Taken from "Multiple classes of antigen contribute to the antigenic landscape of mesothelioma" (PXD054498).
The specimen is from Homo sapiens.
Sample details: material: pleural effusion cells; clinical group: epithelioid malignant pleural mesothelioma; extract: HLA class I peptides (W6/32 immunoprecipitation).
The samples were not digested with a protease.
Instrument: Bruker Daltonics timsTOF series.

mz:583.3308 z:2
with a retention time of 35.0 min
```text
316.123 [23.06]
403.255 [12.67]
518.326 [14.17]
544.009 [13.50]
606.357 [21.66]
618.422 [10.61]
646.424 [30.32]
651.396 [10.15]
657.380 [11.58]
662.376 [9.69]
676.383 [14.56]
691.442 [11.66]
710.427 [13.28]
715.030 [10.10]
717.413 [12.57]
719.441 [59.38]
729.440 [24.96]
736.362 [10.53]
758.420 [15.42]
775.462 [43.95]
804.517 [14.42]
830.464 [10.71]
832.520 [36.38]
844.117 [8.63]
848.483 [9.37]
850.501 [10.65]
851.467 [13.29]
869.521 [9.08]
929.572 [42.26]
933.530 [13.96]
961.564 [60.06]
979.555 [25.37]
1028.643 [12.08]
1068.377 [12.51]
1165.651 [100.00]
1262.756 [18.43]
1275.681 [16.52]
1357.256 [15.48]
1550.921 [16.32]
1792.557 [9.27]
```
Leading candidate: SVKKYILEW (confidence 99%)
Modified residues: none; Mass error: -6.2 ppm; Matched intensity: 44%; Backbone bonds with an ion: 6 of 8; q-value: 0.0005
Annotated peaks: 316.123 [y2-H2O], 518.326 [int. KYIL], 606.357 [b5], 691.442 [a6], 719.441 [b6], 832.520 [b7], 851.467 [y6], 961.564 [b8], 979.555 [y7], 1165.651 [precursor]